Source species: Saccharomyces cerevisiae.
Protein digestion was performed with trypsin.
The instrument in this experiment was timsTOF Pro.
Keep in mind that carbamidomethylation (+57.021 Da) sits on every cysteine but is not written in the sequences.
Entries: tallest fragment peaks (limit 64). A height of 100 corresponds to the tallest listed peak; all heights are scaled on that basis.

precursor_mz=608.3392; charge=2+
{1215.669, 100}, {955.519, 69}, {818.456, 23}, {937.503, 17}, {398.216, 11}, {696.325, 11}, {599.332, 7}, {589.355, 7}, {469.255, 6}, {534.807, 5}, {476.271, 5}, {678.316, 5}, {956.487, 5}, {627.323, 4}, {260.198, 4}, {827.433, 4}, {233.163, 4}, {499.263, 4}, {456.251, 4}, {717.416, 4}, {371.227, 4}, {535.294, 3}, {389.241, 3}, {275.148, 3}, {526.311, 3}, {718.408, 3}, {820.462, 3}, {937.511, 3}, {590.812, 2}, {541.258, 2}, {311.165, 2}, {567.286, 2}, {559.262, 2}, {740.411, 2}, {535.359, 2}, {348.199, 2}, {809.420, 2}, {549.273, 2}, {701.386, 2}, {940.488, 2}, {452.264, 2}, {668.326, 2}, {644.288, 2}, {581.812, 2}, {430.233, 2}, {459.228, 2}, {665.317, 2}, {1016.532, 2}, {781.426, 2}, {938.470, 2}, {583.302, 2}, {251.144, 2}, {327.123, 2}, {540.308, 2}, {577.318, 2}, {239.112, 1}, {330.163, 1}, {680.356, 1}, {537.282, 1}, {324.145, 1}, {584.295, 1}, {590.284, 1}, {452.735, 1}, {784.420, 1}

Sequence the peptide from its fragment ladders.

The 2+ precursor ion, m/z 608.3392, has neutral mass 1214.664 Da.

Beginning at water plus a proton (19.018), read the y ions from the C-terminus:
y2 260.198: +241.180 = a mass that would fit K + L/I
y3 389.241: +129.043 = E
y4 476.271: +87.030 = S
y5 589.355: +113.084 = L/I
y6 717.416: +128.061 = Q
y7 818.456: +101.040 = T
y8 955.519: +137.063 = H
Beyond the last y ion, up to the whole peptide (MH+): 260.15 = a mass that would fit F + L/I

b ions: N-terminus first, starting mass one proton (1.007):
b? 398.216: +397.209 = residues not identified by this step
b? 499.263: +101.047 = T
b? 627.323: +128.060 = Q
b? 740.411: +113.088 = L/I
b? 827.433: +87.022 = S
b? 956.487: +129.054 = E
Delta mass, final b ion to full peptide (MH+ minus water): 241.17 = a mass that would fit K + L/I

Result: [gap 260.15]HTQLSE[gap 241.180], incomplete where a mass is shown. Each L may be isoleucine.

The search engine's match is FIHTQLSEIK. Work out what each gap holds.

Gap 260.15 -> FI (260.152)
Gap 241.180 -> IK (241.179)
Total: 1214.666 Da calculated, 1214.664 Da from the precursor.

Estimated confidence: secure, 99%
Peaks accounted for:
  260.198 y2
  389.241 y3
  476.271 y4
  589.355 y5
  717.416 y6
  818.456 y7
  955.519 y8
  534.807 y9^2+
  398.216 b3
  499.263 b4
  627.323 b5
  740.411 b6
  827.433 b7
  956.487 b8
  535.294 b9^2+
  371.227 y3-18
  937.511 y8-18
  469.255 y8-18^2+
  809.420 b7-18
  938.470 b8-18
  233.163 a2
  599.332 precursor-18^2+
  1215.669 precursor
  239.112 internal HT
  330.163 internal LSE